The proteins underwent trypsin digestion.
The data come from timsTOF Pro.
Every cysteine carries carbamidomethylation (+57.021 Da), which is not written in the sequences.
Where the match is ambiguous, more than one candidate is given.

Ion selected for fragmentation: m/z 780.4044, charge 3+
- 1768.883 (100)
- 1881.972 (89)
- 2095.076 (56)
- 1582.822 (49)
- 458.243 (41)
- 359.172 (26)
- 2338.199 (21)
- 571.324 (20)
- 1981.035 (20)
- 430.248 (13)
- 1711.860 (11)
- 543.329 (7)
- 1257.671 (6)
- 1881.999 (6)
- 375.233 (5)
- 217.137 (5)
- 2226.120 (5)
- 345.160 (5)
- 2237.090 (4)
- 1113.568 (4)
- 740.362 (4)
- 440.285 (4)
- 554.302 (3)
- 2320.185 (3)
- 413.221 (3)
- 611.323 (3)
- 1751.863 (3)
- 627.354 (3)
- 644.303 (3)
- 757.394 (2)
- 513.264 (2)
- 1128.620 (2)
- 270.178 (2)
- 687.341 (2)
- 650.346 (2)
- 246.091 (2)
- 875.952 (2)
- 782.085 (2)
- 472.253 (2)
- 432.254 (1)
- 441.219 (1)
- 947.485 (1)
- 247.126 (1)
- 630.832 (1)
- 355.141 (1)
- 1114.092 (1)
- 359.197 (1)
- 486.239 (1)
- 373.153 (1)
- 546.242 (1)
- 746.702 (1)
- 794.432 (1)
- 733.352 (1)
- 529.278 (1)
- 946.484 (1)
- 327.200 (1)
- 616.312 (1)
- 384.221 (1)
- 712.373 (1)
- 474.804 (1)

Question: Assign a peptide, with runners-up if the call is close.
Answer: IMNVIGEPIDEQGPIRSDISR (confident)

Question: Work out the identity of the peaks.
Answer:
a2 217.14
internal MN 246.09
internal NVI 327.20
internal MNV 345.16
b3 359.17
y3 375.23
internal NVIG 384.22
a4 430.25
b4-17 441.22
b4 458.24
y4-18 472.25
a5 543.33
b5-17 554.30
b5 571.32
b6-17 611.32
b7-17 740.36
b7 757.39
y16-18(2+) 875.95
y20(2+) 1113.57
y10 1128.62
y11 1257.67
y14 1582.82
y15 1711.86
y16-17 1751.86
y16 1768.88
y17 1881.97
y18 1981.04
y19 2095.08
y20 2226.12

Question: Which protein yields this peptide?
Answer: ATP synthase subunit beta (atpD, Q9A2V9), residues 150 to 170.

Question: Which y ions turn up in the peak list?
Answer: y3, y10, y11, y14, y15, y16, y17, y18, y19 and y20.

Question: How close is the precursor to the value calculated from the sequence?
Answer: Theoretical m/z = 780.4056, thus error = -1.6 ppm.